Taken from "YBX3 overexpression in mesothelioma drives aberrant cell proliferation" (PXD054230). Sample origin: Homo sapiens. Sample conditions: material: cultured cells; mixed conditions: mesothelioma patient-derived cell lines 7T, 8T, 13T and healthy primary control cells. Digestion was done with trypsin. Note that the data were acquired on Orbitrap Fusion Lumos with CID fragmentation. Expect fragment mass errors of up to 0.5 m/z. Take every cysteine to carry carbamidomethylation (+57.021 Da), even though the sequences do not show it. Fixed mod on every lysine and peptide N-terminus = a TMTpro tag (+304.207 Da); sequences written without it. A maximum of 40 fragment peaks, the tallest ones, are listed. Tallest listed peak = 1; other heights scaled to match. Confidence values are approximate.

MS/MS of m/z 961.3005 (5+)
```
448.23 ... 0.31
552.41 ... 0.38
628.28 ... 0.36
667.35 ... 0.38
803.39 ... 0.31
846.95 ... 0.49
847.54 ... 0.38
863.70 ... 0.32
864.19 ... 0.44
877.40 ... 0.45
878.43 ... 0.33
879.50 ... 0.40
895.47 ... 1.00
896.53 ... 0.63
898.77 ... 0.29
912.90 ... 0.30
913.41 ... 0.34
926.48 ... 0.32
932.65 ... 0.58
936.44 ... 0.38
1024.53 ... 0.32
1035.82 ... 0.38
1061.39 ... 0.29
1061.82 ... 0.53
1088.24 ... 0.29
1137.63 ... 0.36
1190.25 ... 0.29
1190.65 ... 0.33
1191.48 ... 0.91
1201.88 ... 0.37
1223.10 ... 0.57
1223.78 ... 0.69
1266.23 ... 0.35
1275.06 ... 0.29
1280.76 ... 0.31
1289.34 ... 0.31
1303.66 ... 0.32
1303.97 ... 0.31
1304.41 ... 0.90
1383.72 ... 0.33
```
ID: VFVGGLSPDTSEEQIKEYFGAFGEIENIELPMDTK (prob. 90%)
PTMs: only the fixed ones | Monoisotopic mass: 4801.4870 Da | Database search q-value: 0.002 | Organism: Homo sapiens | Order not fixed by the main ion series: V1-I28, E29-L30, P31-M32, T34-K35
Peaks accounted for: 552.41 y2+, 667.35 y3+, 895.47 y5+, 448.23 y5++, 1137.63 y7+, 896.53 y5+ isotope